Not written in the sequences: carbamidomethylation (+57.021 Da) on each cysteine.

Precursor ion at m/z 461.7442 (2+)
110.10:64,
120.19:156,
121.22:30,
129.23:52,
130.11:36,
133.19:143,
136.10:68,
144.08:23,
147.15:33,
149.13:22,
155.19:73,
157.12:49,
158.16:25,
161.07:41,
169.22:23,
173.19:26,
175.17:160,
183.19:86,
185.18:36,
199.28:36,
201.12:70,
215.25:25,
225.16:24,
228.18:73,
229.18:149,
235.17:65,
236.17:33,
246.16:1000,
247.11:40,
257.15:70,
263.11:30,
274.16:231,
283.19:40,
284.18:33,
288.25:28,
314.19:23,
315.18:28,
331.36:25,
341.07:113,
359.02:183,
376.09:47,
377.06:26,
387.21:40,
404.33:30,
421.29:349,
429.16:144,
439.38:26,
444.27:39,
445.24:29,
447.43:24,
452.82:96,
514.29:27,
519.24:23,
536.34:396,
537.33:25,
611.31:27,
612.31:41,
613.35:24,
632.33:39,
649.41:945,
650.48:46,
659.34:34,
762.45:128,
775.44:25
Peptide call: CLLDFVR [confident, 99%]
Molecular formula: C41H67N11O11S | Error: -0.4 ppm | Intensity explained: 62% | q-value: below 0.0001 | From protein: Uncharacterized protein (SPN3US_0022, G5DEB5) | Residues the ladder does not order: F5-V6
Labelled peaks:
- a(2), 246.16
- y(5), 649.41
- y(4), 536.34
- y(3), 421.29
- b(2) or y(2), 274.16
- y(1), 175.17
- imm. F, 120.19
- a(1), 133.19
- y(6), 762.45
- precursor-H2O 2+, 452.82
- y(1)-H2O, 157.12
- y(5) iso1, 650.48
- b(3), 387.21
- y(4) iso1, 537.33
- y(4)-NH3, 519.24

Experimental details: The sample analysed here came from Salmonella phage SPN3US. Recorded for this sample: material: cells; medium: M9CA medium with glucose. Protease used: trypsin. Recorded on Orbitrap Fusion Lumos. Fragment masses are of low resolution, good to about 0.5 m/z.